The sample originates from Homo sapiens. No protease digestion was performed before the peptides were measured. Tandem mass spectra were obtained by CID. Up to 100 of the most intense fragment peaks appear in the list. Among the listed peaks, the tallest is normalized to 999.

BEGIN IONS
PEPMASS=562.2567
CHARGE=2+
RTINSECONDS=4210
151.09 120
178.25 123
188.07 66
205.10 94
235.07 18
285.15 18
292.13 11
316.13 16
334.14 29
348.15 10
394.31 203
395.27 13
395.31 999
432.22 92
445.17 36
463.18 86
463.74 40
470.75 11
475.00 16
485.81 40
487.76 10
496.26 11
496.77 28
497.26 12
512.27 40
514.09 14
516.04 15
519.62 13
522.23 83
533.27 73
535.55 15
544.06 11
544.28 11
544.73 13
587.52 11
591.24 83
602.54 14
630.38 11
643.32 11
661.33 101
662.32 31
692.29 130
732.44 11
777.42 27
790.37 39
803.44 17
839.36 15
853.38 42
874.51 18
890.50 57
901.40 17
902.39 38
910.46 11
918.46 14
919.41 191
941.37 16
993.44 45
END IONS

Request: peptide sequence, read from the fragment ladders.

The precursor ion at m/z 562.2567 carries charge 2+, so its neutral mass is 1122.499 Da.

y ions: C-terminus first, starting mass water plus a proton (19.018):
y1 205.10: +186.08 = W
y2 334.14: +129.04 = E
y3 463.18: +129.04 = E
y4 591.24: +128.06 = Q
y5 692.29: +101.05 = T
y6 839.36: +147.07 = F
MH+ minus the last y ion: 284.15 = tentatively F + H, or Q + R, order unknown

Here is the b series, read from the N-terminus and starting from a proton (1.007):
b 285.15: +284.14 = tentatively F + H, or Q + R, order unknown
b 432.22: +147.07 = F
b 533.27: +101.05 = T
b 661.33: +128.06 = Q
b 790.37: +129.04 = E
b 919.41: +129.04 = E
Last b -> MH+ - H2O (whole peptide): 186.09 = W

These steps get as far as <gap 284.14>FTQEEW, leaving the gaps open.

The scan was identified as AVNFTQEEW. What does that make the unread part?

Gap 284.14 -> AVN (284.148)
Calculated mass 1122.498 Da; observed 1122.499 Da.

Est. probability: 99%
Fragment annotation: 919.41 b8, 692.29 y5, 661.33 b6, 205.10 y1, 432.22 b4, 463.18 y3, 591.24 y4, 533.27 b5, 790.37 b7, 902.39 b8-NH3, 445.17 y3-H2O, 334.14 y2, 285.15 b3, 901.40 b8-H2O, 316.13 y2-H2O, 839.36 y6, 643.32 b6-H2O